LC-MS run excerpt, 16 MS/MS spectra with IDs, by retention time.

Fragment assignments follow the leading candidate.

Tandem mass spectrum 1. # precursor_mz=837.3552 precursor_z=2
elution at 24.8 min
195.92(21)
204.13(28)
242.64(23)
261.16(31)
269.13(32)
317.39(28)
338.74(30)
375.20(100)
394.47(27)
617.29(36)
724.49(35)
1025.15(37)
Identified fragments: 204.13: y2, 261.16: y3, 269.13: b4, 375.20: y5
Candidate: GGPGGGGGNM[+15.9949]GNQNQGGGGK
Confidence in the match: very likely, 90%
Alternative assignments: n/a
Cleavages seen: 4 of 19 | Residues the ladder does not order: G1-G4, G5-Q15, G19-K20

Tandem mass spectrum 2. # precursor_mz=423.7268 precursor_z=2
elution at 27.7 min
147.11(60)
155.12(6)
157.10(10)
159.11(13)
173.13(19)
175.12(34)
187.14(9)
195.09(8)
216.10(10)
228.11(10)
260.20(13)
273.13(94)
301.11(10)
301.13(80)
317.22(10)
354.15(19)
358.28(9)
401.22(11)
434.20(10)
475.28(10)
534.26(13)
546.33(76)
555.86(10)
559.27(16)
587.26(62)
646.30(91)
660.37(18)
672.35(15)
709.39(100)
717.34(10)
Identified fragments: 147.11: y1, 216.10: SAG internal, 260.20: y2, 273.13: a2, 301.13: b2, 317.22: y3, 354.15: b3-H2O, 475.28: y5, 546.33: y6, 559.27: a6, 587.26: b6, 709.39: y7
Candidate: HYASAGLK
Confidence in the match: near certain, 99%
Alternative assignments: n/a
Cleavages seen: 6 of 7 | Residues the ladder does not order: S4-A5

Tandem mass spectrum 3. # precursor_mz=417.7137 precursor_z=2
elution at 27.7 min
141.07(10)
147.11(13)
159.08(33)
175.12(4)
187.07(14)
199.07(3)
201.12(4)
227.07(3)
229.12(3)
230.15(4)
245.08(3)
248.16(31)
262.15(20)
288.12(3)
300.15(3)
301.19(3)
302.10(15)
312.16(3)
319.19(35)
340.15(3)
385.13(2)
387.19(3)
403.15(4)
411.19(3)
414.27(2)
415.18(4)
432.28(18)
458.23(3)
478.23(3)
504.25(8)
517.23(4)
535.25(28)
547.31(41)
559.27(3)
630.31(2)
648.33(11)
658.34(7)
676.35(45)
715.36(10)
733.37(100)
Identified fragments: 141.07: b2-H2O, 147.11: y1, 159.08: b2, 187.07: GE internal, 201.12: DI-CO internal, 227.07: ED-H2O internal, 229.12: DI internal, 230.15: y2-H2O, 245.08: ED internal, 248.16: y2, 288.12: b3, 300.15: DIA internal, 301.19: y3-H2O, 302.10: GED internal, 319.19: y3, 385.13: b4-H2O, 403.15: b4, 414.27: y4-H2O, 415.18: GEDI internal, 432.28: y4, 547.31: y5, 658.34: y6-H2O, 676.35: y6, 715.36: y7-H2O, 733.37: y7
Candidate: TGEDIATK
Confidence in the match: near certain, 99%
Alternative assignments: n/a
Cleavages seen: 7 of 7 | Residues the ladder does not order: none

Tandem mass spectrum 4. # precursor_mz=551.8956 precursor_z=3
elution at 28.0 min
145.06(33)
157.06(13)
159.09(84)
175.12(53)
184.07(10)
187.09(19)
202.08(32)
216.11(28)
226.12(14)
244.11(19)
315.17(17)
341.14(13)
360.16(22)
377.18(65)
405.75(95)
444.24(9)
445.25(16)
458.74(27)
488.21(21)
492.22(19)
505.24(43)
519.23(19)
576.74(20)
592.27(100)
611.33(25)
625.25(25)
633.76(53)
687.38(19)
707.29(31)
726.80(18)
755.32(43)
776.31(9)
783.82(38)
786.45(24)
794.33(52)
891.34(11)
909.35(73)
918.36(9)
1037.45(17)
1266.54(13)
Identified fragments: 145.06: b2, 159.09: immonium W, 175.12: y1, 184.07: b3-H2O, 202.08: b3, 216.11: GW-CO internal, 244.11: GW internal, 377.18: y3, 488.21: y4-NH3, 505.24: y4, 519.23: y9²⁺, 576.74: y10²⁺, 592.27: y5, 625.25: y11-NH3²⁺, 633.76: y11²⁺, 707.29: y6, 726.80: y12²⁺, 755.32: y13²⁺, 776.31: y7-H2O, 783.82: y14²⁺, 794.33: y7, 891.34: y8-H2O, 909.35: y8, 1037.45: y9
Candidate: SGGWNDKDSDSQSDR
Confidence in the match: near certain, 99%
Alternative assignments: n/a
Cleavages seen: 13 of 14 | Residues the ladder does not order: S13-D14

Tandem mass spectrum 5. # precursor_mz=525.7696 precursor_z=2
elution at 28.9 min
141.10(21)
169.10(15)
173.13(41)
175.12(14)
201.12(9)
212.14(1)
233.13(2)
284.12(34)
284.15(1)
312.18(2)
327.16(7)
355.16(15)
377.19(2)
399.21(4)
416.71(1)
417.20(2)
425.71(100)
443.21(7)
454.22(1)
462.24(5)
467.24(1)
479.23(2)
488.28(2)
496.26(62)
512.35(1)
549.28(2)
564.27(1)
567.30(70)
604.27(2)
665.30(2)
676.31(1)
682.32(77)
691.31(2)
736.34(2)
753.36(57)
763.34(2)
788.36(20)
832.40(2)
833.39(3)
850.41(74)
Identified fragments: 141.10: PA-CO internal, 169.10: PA internal, 173.13: a2, 175.12: y1, 201.12: b2, 284.12: PAD internal, 284.15: y5²⁺, 312.18: y2, 355.16: PADA internal, 377.19: y7²⁺, 399.21: y3, 416.71: y8-H2O²⁺, 417.20: y8-NH3²⁺, 425.71: y8²⁺, 479.23: y4-NH3, 496.26: y4, 549.28: y5-H2O, 567.30: y5, 665.30: y6-NH3, 682.32: y6, 736.34: y7-NH3, 753.36: y7, 832.40: y8-H2O, 833.39: y8-NH3, 850.41: y8
Candidate: SLPADAPSHR
Confidence in the match: near certain, 99%
Alternative assignments: n/a
Cleavages seen: 8 of 9 | Residues the ladder does not order: S1-L2

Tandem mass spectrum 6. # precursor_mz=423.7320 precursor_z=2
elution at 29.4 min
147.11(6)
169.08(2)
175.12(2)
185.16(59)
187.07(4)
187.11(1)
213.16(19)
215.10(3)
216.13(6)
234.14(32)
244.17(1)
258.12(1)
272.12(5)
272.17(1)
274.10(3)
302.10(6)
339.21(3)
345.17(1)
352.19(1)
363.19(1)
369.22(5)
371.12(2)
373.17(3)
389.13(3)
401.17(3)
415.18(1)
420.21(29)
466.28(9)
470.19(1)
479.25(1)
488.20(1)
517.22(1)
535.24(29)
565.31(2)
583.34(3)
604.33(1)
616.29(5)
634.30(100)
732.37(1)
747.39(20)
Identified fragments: 147.11: y1, 185.16: a2, 187.07: GE internal, 187.11: VD-CO internal, 213.16: b2, 215.10: VD internal, 216.13: y2-H2O, 234.14: y2, 272.12: VDG internal, 274.10: GES internal, 302.10: DGE internal, 345.17: y3-H2O, 363.19: y3, 389.13: DGES internal, 401.17: VDGE internal, 420.21: y4, 517.22: y5-H2O, 535.24: y5, 616.29: y6-H2O, 634.30: y6, 747.39: y7
Candidate: VIVDGESK
Confidence in the match: near certain, 99%
Alternative assignments: n/a
Cleavages seen: 7 of 7 | Residues the ladder does not order: none

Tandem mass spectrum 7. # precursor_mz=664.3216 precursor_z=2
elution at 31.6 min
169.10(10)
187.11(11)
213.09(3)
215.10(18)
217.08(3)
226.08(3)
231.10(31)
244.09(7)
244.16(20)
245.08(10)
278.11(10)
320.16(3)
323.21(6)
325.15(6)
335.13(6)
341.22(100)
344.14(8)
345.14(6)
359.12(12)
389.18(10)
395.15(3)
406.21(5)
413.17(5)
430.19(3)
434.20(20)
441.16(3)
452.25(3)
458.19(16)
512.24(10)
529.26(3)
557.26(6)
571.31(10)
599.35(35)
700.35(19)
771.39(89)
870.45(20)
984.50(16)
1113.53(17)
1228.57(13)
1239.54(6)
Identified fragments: 187.11: a2, 213.09: ET-H2O internal, 215.10: b2, 217.08: DE-CO internal, 226.08: EN-H2O internal, 231.10: ET internal, 244.09: EN internal, 244.16: y2, 245.08: DE internal, 323.21: y3-H2O, 341.22: y3, 344.14: b3, 359.12: DEN internal, 430.19: a4, 441.16: b4-NH3, 452.25: y4-H2O, 458.19: b4, 529.26: a5, 557.26: b5, 571.31: y5, 700.35: y6, 771.39: y7, 870.45: y8, 984.50: y9, 1113.53: y10, 1228.57: y11
Candidate: VDENVAETEPPK
Confidence in the match: near certain, 99%
Alternative assignments: n/a
Cleavages seen: 9 of 11 | Residues the ladder does not order: T8-E9, P11-K12

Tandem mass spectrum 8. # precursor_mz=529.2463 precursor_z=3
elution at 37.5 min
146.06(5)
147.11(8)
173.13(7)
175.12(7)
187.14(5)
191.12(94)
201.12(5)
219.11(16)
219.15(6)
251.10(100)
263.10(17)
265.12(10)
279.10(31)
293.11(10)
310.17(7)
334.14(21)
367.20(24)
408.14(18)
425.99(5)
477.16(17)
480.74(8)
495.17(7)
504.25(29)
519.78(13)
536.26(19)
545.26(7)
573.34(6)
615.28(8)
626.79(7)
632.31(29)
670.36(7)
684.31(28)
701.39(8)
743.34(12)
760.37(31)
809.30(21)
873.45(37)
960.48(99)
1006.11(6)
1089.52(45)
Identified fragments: 147.11: y1, 173.13: SL-CO internal, 191.12: a2, 201.12: SL internal, 219.11: b2, 251.10: DY-CO internal, 263.10: FD internal, 265.12: YE-CO internal, 279.10: DY internal, 293.11: YE internal, 310.17: y2, 334.14: b3, 367.20: y3, 408.14: DYE internal, 480.74: y8²⁺, 495.17: DYES internal, 504.25: y4, 536.26: y9-H2O²⁺, 545.26: y9²⁺, 615.28: y5-NH3, 632.31: y5, 684.31: y11²⁺, 743.34: y6-NH3, 760.37: y6, 873.45: y7, 960.48: y8, 1089.52: y9
Candidate: AFDYESLQQHGYK
Confidence in the match: near certain, 99%
Alternative assignments: n/a
Cleavages seen: 11 of 12 | Residues the ladder does not order: A1-F2

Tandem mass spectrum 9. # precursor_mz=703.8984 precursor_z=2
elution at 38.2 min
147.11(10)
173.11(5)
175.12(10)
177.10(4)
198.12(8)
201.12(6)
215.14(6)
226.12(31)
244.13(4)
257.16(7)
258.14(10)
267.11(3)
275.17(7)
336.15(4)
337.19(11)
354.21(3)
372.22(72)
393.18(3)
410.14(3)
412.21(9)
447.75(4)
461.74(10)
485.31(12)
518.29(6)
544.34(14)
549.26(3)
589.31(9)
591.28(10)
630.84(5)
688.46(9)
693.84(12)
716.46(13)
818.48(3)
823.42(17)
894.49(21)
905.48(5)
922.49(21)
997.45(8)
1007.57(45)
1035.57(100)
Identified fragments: 147.11: y1, 177.10: a2, 198.12: PQ-CO internal, 226.12: PQ internal, 257.16: y2-H2O, 258.14: y2-NH3, 275.17: y2, 354.21: y3-H2O, 372.22: y3, 412.21: b7²⁺, 461.74: b8²⁺, 485.31: y4, 518.29: b9²⁺, 544.34: y9²⁺, 589.31: b5, 630.84: b11²⁺, 818.48: y7, 823.42: b7, 894.49: a8, 922.49: b8, 1007.57: a9, 1035.57: b9
Candidate: GFDLRPHVLPQK
Confidence in the match: near certain, 99%
Alternative assignments: n/a
Cleavages seen: 7 of 11 | Residues the ladder does not order: G1-D3, L4-R5, P6-H7

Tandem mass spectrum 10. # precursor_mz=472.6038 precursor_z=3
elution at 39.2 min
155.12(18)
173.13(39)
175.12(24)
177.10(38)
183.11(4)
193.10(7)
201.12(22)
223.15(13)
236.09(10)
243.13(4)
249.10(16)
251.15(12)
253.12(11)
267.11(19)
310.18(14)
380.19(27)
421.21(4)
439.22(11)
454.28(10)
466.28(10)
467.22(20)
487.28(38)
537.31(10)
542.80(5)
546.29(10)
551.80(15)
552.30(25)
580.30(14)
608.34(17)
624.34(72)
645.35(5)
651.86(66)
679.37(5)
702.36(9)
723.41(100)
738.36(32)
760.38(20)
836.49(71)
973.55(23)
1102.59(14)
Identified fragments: 173.13: a2, 175.12: y1, 183.11: b2-H2O, 201.12: b2, 223.15: HI-CO internal, 243.13: IE internal, 249.10: EH-H2O internal, 251.15: HI internal, 267.11: EH internal, 380.19: IEH internal, 421.21: VSAY internal, 466.28: y3, 467.22: SIEH internal, 487.28: y8²⁺, 537.31: y4, 542.80: y9-H2O²⁺, 551.80: y9²⁺, 580.30: b5, 608.34: y10²⁺, 624.34: y5, 651.86: y11²⁺, 723.41: y6, 836.49: y7, 973.55: y8, 1102.59: y9
Candidate: LSIEHIVSAYKR
Confidence in the match: near certain, 99%
Alternative assignments: n/a
Cleavages seen: 10 of 11 | Residues the ladder does not order: Y10-K11

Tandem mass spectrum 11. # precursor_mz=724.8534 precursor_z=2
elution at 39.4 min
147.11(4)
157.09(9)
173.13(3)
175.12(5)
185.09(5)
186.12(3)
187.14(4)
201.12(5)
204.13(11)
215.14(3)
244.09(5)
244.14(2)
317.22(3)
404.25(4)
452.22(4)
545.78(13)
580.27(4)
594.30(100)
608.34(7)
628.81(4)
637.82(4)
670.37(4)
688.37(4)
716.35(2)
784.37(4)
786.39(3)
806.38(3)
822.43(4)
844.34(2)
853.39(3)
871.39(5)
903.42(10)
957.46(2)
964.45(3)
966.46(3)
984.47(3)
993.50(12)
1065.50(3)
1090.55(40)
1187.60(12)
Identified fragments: 147.11: y1, 173.13: SI-CO internal, 186.12: y2-H2O, 201.12: SI internal, 204.13: y2, 244.09: b3-H2O, 317.22: y3, 404.25: y4, 545.78: y11²⁺, 580.27: PPGNVD internal, 594.30: y12²⁺, 608.34: y6, 628.81: y13-H2O²⁺, 637.82: y13²⁺, 822.43: y8, 993.50: y10, 1090.55: y11, 1187.60: y12
Candidate: SSSPPGNVDGFSIGK
Confidence in the match: near certain, 99%
Alternative assignments: n/a
Cleavages seen: 10 of 14 | Residues the ladder does not order: G6-N7, V8-D9, G10-F11

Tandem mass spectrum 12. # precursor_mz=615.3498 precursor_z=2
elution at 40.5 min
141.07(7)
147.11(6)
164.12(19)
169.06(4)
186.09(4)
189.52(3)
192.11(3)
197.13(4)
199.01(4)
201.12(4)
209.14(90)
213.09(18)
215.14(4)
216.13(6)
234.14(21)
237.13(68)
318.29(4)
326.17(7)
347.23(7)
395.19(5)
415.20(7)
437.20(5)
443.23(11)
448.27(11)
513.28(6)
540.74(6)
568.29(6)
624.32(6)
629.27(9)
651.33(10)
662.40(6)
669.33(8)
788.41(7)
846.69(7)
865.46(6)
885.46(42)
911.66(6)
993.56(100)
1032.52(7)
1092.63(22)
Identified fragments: 147.11: y1, 197.13: IT-H2O internal, 201.12: LS internal, 209.14: a2, 215.14: IT internal, 216.13: y2-H2O, 234.14: y2, 237.13: b2, 326.17: b6-H2O²⁺, 347.23: y3, 437.20: b4-H2O, 448.27: y4, 568.29: b5, 651.33: b6-H2O, 662.40: y6, 669.33: b6, 865.46: b8-H2O, 993.56: y9, 1092.63: y10
Candidate: HVSMITITLSK
Confidence in the match: near certain, 99%
Alternative assignments: n/a
Cleavages seen: 8 of 10 | Residues the ladder does not order: S3-I5

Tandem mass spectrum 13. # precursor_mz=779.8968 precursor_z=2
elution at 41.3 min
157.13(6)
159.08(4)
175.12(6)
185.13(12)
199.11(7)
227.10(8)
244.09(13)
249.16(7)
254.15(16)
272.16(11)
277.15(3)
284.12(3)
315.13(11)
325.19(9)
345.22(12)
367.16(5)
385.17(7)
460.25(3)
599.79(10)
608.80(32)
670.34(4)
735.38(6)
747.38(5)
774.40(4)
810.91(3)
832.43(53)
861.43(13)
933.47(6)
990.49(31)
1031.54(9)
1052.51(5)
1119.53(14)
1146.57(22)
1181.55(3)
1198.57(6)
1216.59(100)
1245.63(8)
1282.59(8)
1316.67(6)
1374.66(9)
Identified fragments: 157.13: a2, 175.12: y1, 185.13: b2, 199.11: TP internal, 227.10: PE internal, 244.09: QD internal, 254.15: b3-H2O, 272.16: b3, 284.12: PEG internal, 325.19: b4-H2O, 345.22: y3, 385.17: SAPE internal, 460.25: y4, 599.79: y11-H2O²⁺, 608.80: y11²⁺, 735.38: y6, 832.43: y7, 933.47: y8, 990.49: y9, 1119.53: y10, 1198.57: y11-H2O, 1216.59: y11, 1374.66: y13
Candidate: LASAPEGTPFQDLGR
Confidence in the match: near certain, 99%
Alternative assignments: n/a
Cleavages seen: 11 of 14 | Residues the ladder does not order: L1-A2, F10-Q11, L13-G14

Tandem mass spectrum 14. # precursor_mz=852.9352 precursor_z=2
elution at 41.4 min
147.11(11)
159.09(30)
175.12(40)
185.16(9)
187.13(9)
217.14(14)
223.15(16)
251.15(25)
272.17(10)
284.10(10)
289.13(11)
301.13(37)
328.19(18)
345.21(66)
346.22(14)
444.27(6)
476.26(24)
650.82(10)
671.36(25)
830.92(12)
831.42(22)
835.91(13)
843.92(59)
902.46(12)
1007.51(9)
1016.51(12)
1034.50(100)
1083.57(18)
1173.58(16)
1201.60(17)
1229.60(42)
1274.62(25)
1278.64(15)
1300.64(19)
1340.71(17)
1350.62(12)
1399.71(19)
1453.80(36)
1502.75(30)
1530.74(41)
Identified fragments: 159.09: immonium W, 175.12: y1, 284.10: b2-NH3, 289.13: y2-NH3, 301.13: b2, 476.26: y4, 650.82: b11²⁺, 671.36: b5, 843.92: p-H2O²⁺, 1034.50: y9, 1173.58: y10-NH3, 1201.60: a10, 1229.60: b10, 1274.62: y11-NH3, 1300.64: b11, 1399.71: b12, 1502.75: a13, 1530.74: b13
Candidate: WNITRPQGFEAVMR
Confidence in the match: very likely, 90%
Alternative assignments: n/a
Cleavages seen: 6 of 13 | Residues the ladder does not order: W1-N2, I3-R5, P6-E10

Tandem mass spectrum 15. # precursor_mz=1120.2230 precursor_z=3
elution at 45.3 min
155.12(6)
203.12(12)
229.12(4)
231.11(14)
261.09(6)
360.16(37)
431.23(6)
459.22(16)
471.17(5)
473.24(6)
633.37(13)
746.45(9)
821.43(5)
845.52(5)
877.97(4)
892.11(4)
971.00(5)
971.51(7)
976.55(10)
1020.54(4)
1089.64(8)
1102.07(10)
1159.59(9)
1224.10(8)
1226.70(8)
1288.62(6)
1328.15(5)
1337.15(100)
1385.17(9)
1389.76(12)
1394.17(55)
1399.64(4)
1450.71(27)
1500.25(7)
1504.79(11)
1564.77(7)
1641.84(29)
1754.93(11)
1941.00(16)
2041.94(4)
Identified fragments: 203.12: a2, 229.12: EV internal, 231.11: b2, 261.09: ME internal, 360.16: b3, 431.23: a4, 459.22: b4, 471.17: PEED internal, 473.24: MEVI internal, 633.37: y5, 746.45: y6, 821.43: y13²⁺, 845.52: y7, 877.97: y14²⁺, 971.00: y15²⁺, 976.55: y8, 1020.54: y16²⁺, 1089.64: y9, 1102.07: y17²⁺, 1159.59: y18²⁺, 1224.10: y19²⁺, 1226.70: y10, 1288.62: y20²⁺, 1328.15: y21-H2O²⁺, 1337.15: y21²⁺, 1385.17: y22-H2O²⁺, 1389.76: y11, 1394.17: y22²⁺, 1450.71: y23²⁺, 1500.25: y24²⁺, 1504.79: y12, 1564.77: y25²⁺, 1641.84: y13, 1754.93: y14, 1941.00: y15
Candidate: VMEVINPEEDYVWIHDYHLMVLPTFLR
Confidence in the match: near certain, 99%
Alternative assignments: n/a
Cleavages seen: 21 of 26 | Residues the ladder does not order: V1-M2, P23-R27

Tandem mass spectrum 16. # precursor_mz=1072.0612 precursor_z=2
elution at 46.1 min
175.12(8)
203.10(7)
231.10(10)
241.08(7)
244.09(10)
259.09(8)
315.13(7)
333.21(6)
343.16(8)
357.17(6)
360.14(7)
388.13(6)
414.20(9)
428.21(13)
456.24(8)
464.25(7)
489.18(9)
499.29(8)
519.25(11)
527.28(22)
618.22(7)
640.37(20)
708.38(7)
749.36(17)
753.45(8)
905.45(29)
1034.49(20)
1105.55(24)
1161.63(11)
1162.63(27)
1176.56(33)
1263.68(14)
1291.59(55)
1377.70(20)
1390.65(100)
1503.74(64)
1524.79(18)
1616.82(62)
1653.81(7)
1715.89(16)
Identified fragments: 175.12: y1, 244.09: ADG internal, 315.13: ADGA internal, 343.16: DGAV internal, 357.17: b4, 428.21: b5, 499.29: a6, 519.25: y4, 527.28: b6, 640.37: b7, 749.36: y6, 753.45: b8, 905.45: y8, 1034.49: y9, 1176.56: y11, 1291.59: y12, 1390.65: y13, 1503.74: y14, 1616.82: y15, 1715.89: y16
Candidate: LADGAVLIVDAAEGVMVNTER
Confidence in the match: near certain, 99%
Alternative assignments: n/a
Cleavages seen: 12 of 20 | Residues the ladder does not order: L1-G4, G14-V15, M16-V17, N18-E20
Likely also present: TEEEEFNTGPLSVLMMSVK [z=2] - 231.10: b2, 333.21: y3, 464.25: y4, 489.18: b4, 618.22: b5, 708.38: y6, 1161.63: y11

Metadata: The biological source of the sample is Arabidopsis thaliana. Peptides were generated by digestion with trypsin.